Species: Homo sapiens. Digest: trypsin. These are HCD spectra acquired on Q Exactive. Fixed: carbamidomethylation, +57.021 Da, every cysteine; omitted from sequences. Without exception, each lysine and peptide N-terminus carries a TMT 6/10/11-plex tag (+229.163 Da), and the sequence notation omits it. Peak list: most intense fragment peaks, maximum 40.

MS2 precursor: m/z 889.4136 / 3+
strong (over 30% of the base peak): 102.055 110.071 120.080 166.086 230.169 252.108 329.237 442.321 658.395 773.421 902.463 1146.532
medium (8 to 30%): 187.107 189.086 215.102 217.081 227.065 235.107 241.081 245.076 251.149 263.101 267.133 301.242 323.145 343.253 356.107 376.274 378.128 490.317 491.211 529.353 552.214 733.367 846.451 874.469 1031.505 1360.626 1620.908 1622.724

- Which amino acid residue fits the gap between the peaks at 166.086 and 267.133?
  The match is threonine (T): gap 101.047, residue mass 101.048.

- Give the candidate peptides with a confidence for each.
  VLSEDEEDVDFDIIHNANDTF
P(correct): 99%

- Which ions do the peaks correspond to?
  immonium E 102.055, immonium H 110.071, immonium F 120.080, y1 166.086, int. DV-CO 187.107, int. SE-CO 189.086, int. DV 215.102, int. SE 217.081, int. ED-H2O 227.065, cleaved tag 230.169, int. DF-CO 235.107, int. ED 245.076, int. IH 251.149, int. HN 252.108, int. DF 263.101, y2 267.133, a1 301.242, int. HNA 323.145, b1 329.237, int. DFD 378.128, b2 442.321, int. DFDI 491.211, b3 529.353, b4 658.395, b5 773.421, a6 874.469, b6 902.463, b7 1031.505, b8 1146.532, b10 1360.626, b12 1622.724

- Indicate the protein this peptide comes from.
  Filamin-B (FLNB, O75369), residues 787 to 807.

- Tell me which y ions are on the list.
  y1 and y2.

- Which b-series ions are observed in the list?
  b1, b2, b3, b4, b5, b6, b7, b8, b10 and b12.

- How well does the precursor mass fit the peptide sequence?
  Theoretical m/z = 889.4151, thus error = -1.7 ppm.